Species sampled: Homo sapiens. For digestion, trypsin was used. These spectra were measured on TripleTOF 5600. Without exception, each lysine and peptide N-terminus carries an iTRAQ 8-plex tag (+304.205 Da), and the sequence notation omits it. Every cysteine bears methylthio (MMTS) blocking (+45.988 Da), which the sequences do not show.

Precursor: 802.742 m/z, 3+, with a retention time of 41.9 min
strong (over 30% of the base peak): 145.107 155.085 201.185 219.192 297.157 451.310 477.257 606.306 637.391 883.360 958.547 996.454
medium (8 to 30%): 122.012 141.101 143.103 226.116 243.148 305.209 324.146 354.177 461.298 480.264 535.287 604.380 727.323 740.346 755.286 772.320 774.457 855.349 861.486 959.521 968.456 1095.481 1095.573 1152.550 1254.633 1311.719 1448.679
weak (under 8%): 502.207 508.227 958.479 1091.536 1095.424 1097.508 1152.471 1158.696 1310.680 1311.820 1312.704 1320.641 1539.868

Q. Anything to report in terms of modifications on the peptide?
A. None.

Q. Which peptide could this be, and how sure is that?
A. GDECQLVGPAQPSHWK (confident)

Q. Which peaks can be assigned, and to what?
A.
ion	m/z
internal PAQ	297.157
internal HW	324.146
internal GPAQ	354.177
y1	451.310
b2	477.257
internal PSHW	508.227
y6-NH3++	535.287
b3	606.306
y2	637.391
b4	755.286
y3	774.457
y4	861.486
b5	883.360
y5	958.547
b6	996.454
b8	1152.550
y9	1311.719
b10	1320.641
b11	1448.679